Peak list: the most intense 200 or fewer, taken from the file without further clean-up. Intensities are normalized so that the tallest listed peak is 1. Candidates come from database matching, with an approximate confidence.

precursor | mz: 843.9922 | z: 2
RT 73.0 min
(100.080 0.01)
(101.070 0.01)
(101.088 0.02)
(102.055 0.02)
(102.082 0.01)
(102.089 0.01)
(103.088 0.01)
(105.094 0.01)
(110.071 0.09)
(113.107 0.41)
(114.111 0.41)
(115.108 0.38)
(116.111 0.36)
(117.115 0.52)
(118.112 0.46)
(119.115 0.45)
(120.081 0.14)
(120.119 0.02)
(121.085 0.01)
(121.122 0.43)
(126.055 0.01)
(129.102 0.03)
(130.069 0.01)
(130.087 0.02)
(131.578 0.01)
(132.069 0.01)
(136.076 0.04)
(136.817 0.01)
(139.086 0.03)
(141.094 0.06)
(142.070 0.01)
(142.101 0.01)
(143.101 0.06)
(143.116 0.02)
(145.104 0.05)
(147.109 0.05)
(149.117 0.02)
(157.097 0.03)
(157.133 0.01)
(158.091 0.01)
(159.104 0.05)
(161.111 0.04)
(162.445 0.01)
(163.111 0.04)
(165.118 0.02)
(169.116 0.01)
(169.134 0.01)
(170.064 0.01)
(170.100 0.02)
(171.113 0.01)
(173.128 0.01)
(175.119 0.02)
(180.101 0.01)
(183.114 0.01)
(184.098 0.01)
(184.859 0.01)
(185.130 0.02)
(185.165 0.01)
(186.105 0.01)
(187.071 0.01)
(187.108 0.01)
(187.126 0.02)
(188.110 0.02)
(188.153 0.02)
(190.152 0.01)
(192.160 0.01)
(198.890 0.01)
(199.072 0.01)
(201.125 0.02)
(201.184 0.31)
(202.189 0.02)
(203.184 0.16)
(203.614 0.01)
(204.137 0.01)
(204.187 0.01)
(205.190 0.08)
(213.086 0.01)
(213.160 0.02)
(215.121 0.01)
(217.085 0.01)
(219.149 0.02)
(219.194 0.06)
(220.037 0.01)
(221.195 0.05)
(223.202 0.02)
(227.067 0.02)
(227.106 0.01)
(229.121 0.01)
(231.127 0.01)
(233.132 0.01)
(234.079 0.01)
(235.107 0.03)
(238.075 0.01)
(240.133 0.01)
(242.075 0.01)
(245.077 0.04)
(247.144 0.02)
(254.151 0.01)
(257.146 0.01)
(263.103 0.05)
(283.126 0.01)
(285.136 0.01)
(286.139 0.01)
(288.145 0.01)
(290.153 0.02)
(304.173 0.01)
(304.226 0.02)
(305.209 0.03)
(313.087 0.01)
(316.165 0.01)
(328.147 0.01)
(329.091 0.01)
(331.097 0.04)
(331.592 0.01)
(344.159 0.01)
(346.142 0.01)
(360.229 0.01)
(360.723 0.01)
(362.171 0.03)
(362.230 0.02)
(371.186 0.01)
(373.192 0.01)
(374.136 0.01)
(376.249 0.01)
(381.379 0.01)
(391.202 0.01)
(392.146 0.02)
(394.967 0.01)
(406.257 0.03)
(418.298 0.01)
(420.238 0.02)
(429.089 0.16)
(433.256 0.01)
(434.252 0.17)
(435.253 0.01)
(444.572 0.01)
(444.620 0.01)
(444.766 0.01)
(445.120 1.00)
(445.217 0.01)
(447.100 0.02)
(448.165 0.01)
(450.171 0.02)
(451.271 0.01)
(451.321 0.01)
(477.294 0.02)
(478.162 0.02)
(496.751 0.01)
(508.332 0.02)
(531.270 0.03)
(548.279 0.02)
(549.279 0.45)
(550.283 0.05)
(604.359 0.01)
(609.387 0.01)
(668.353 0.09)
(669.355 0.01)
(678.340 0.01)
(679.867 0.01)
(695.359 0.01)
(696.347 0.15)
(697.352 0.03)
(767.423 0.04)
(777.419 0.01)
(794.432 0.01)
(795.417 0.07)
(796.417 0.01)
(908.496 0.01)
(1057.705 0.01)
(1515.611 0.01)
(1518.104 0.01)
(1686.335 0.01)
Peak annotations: 102.06 immonium E | 113.11 tag reporter | 114.11 tag reporter | 115.11 tag reporter | 116.11 tag reporter | 117.12 tag reporter | 118.11 tag reporter | 119.12 tag reporter | 120.12 tag reporter | 121.12 tag reporter | 305.21 tag ion | 360.23 FVL internal | 362.17 DFV internal | 406.26 a1 | 434.25 b1 | 435.25 b1 isotope | 451.32 y1 | 508.33 y2 | 531.27 b2-H2O | 549.28 b2 | 550.28 b2 isotope | 609.39 y3 | 668.35 a3 | 669.36 a3 isotope | 678.34 b3-H2O | 696.35 b3 | 697.35 b3 isotope | 767.42 a4 | 795.42 b4 | 796.42 b4 isotope | 908.50 b5
Sequence: (itraq8)-EDFVLAVTGK(itraq8) [very high]
Formula: C63[13C]14H127N17[15N]2O22; Calculated mass: 1685.9813 Da; Matched intensity: 54%; Bonds covered: 8 of 9; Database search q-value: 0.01; Protein match: Nuclear factor 1 (Nfic, A0A8I5Y8C6); Precursor neutral mass: 1685.970 Da

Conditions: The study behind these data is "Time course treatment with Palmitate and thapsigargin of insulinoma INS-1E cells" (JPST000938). Species of origin: Rattus rattus. Experimental condition: material: INS-1E insulinoma cells; strain: INS-1E. The digest was prepared with trypsin. Instrument and fragmentation method: LTQ Orbitrap Velos, HCD.